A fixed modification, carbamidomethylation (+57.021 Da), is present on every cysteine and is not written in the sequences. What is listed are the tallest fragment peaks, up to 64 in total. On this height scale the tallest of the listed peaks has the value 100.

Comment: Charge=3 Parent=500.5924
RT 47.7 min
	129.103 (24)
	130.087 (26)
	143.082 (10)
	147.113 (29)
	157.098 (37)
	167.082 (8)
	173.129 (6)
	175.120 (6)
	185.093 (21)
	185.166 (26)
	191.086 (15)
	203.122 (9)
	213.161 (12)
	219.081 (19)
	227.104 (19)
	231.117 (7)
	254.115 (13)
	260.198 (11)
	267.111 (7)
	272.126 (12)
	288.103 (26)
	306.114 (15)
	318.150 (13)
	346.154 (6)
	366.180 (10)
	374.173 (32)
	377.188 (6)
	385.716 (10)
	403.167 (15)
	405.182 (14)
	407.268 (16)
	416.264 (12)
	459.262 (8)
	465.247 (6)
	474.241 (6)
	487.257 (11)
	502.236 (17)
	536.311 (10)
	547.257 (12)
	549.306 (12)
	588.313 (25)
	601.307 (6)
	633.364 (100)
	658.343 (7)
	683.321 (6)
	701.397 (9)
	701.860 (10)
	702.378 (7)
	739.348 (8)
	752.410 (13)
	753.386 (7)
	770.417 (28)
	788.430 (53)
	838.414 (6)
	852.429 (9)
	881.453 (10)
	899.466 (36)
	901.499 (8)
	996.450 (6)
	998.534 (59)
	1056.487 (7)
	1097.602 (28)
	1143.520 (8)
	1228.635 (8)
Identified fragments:
ion	m/z
y1+	147.113
y2+	260.198
y3+	407.268
y4+	536.311
y5+	633.364
y6+	770.417
y6++	385.716
y7+	899.466
y8+	998.534
y9+	1097.602
y9++	549.306
y11++	658.343
y12++	701.860
b2+	185.093
b3+	272.126
b4+	403.167
b5+	502.236
b6+	601.307
b10++	547.257
y1-H2O+	129.103
y1-NH3+	130.087
y6-H2O+	752.410
y7-H2O+	881.453
b2-H2O+	167.082
b3-H2O+	254.115
a2+	157.098
a5+	474.241
internal SM-CO	191.086
internal MV-CO	203.122
internal SM	219.081
internal PE	227.104
internal MV	231.117
internal EH	267.111
internal SSM-H2O	288.103
internal SSM	306.114
internal SMV	318.150
internal VEH	366.180
internal PEF	374.173
internal SSMV	405.182
internal VVEH	465.247
internal PEFL	487.257
ID: PSSMVVEHPEFLK
Posterior probability: 0.99
Formula: C68H106N16O20S | Monoisotopic mass: 1498.7490 Da | Precursor error: +4.2 ppm | Explained intensity: 75% | Protein: Gelsolin (GSN, A0A6P9FCQ6) | Organism: Zalophus californianus | Order taken from the database: none

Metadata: The sample was obtained from Zalophus californianus. Conditions of this sample: material: cerebrospinal fluid; setting: stranded animals in rehabilitation, collected post-mortem. Enzymatic digestion was performed using trypsin. Note that the instrument was Orbitrap Fusion Lumos.